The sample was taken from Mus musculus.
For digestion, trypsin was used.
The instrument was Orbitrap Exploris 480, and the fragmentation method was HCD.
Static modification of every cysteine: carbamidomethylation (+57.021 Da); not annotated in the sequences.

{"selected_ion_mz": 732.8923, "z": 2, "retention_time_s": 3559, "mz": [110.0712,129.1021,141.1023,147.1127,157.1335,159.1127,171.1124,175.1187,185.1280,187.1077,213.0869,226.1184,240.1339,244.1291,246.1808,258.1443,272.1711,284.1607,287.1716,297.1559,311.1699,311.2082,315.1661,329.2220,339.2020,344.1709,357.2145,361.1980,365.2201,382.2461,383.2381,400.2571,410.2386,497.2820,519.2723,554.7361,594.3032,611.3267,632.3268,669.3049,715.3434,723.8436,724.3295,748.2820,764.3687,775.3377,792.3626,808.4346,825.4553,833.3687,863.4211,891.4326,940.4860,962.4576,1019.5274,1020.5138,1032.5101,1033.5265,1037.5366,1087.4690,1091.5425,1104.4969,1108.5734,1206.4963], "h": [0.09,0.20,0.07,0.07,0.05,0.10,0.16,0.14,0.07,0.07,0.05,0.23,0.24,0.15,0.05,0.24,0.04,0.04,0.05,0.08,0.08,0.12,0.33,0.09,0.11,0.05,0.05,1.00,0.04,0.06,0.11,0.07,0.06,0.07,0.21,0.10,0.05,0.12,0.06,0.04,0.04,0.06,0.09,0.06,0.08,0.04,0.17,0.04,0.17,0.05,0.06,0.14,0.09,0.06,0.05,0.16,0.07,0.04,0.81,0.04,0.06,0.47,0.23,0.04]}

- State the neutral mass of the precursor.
  Neutral mass = 2 × (m/z − 1.00728) = 1463.770 Da.

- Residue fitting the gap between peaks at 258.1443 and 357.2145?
  The residue matching the gap of 99.0702 is valine (V), residue mass 99.0684.

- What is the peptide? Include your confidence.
  IGSVAPDTINNHVK
Confidence: secure

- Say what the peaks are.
  Imm-H (110.07) | y1-H2O (129.10) | y1 (147.11) | b2 (171.11) | internal GSV-H2O (226.12) | b3-H2O (240.13) | internal GSV (244.13) | y2 (246.18) | b3 (258.14) | internal GSVA (315.17) | b4-H2O (339.20) | b4 (357.21) | y3 (383.24) | b5-H2O (410.24) | y4 (497.28) | y9^2 (519.27) | y5-NH3 (594.30) | y5 (611.33) | y7-NH3 (808.43) | y7 (825.46) | y8 (940.49) | y9-H2O (1019.53) | y9-NH3 (1020.51) | y9 (1037.54) | y10-NH3 (1091.54) | y10 (1108.57)

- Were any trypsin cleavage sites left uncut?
  The peptide contains none.

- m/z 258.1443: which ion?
  The annotation at m/z 258.1443 is b3, which stands for the first 3 residues (IGS), charge 1+.

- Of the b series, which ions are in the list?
  b2, b3 and b4.